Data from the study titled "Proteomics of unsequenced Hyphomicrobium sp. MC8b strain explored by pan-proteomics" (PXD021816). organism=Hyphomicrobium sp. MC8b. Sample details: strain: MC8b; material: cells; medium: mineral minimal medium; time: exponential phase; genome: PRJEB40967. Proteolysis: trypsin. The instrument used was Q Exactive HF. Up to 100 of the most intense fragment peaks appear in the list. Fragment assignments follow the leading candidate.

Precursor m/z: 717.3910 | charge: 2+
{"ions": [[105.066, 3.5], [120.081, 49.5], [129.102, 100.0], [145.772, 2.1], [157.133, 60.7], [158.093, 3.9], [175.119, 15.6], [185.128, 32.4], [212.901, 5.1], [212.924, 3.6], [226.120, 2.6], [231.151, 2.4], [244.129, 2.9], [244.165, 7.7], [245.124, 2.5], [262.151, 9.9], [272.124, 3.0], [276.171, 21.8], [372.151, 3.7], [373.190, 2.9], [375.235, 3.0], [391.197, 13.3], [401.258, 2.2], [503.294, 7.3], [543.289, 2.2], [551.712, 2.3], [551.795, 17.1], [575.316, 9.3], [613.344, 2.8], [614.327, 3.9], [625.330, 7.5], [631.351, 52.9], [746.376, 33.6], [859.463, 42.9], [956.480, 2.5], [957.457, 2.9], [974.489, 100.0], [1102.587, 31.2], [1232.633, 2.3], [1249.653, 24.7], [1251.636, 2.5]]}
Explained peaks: 120.081 [F immonium], 157.133 [a2], 158.093 [y1-NH3], 175.119 [y1], 185.128 [b2], 244.129 [internal KD], 245.124 [y2-NH3], 262.151 [y2], 276.171 [internal FK], 372.151 [internal DQQ], 375.235 [y3], 391.197 [internal FKD], 503.294 [y4], 551.795 [y9²⁺], 575.316 [b5], 613.344 [y5-H2O], 614.327 [y5-NH3], 625.330 [y10²⁺], 631.351 [y5], 746.376 [y6], 859.463 [y7], 956.480 [y8-H2O], 957.457 [y8-NH3], 974.489 [y8], 1102.587 [y9], 1232.633 [y10-NH3], 1249.653 [y10]
Peptide matches:
1. AIFKDIDQQLSR	99%
PTMs: none | Elemental formula: C63H104N18O20 | Precursor error: +0.0 ppm | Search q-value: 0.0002 | Measured neutral mass: 1432.767 Da | Residues whose order the peaks leave open: A1-I2